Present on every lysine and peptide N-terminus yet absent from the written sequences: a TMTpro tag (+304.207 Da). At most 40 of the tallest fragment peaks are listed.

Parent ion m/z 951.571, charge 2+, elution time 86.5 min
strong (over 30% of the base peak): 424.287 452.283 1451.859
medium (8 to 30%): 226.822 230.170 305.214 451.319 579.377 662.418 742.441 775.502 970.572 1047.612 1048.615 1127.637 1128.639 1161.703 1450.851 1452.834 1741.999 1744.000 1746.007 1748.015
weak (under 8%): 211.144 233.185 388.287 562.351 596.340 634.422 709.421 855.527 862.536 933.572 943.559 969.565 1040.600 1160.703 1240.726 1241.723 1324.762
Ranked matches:
1) FPLLSANIYQK - 99%
PTMs: only the fixed ones | Monoisotopic mass: 1901.1272 Da | Cleavages seen: 9 of 10 | Measured neutral mass: 1901.127 Da
Identified fragments: 451.319 = y1; 579.377 = y2; 742.441 = y3; 855.527 = y4; 969.565 = y5; 1040.600 = y6; 1127.637 = y7; 1240.726 = y8; 1450.851 = y10; 452.283 = b1; 662.418 = b3; 775.502 = b4; 862.536 = b5; 933.572 = b6; 1047.612 = b7; 1160.703 = b8; 562.351 = y2-17; 424.287 = a1; 634.422 = a3; 211.144 = int PL; 596.340 = int PLLSAN; 305.214 = intact tag; 1048.615 = b7 M+1; 1128.639 = y7 M+1; 1241.723 = y8 M+1

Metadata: The sample was digested using trypsin. MS instrument: Orbitrap Fusion Lumos.